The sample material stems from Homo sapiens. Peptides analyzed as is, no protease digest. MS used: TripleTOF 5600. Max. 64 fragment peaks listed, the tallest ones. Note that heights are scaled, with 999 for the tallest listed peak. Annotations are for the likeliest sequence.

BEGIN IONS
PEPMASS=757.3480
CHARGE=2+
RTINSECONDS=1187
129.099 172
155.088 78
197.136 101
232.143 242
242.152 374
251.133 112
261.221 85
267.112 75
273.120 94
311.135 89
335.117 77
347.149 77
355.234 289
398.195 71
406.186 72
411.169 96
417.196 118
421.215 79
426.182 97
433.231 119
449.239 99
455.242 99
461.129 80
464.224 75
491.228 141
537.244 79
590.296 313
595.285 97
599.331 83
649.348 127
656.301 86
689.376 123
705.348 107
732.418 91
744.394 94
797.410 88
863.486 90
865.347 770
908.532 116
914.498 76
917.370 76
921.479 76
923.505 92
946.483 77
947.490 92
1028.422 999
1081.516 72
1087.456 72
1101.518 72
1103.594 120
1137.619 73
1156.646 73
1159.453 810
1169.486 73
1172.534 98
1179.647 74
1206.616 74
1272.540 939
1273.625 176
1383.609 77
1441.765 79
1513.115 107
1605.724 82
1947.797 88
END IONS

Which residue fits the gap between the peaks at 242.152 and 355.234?
The difference is 113.082, which corresponds to leucine or isoleucine (L/I), residue mass 113.084.

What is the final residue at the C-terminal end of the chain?
Arginine, written R.

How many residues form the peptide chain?
14 residues long.

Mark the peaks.
y2 232.143
y5 491.228
y6 590.296
y9 865.347
y10 1028.422
y11 1159.453
y12 1272.540
b2 242.152
b3 355.234
b5 649.348
y13-NH3 1383.609

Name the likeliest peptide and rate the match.
IQIMYGCDVGSDGR
How sure: 0.99
Close rivals: -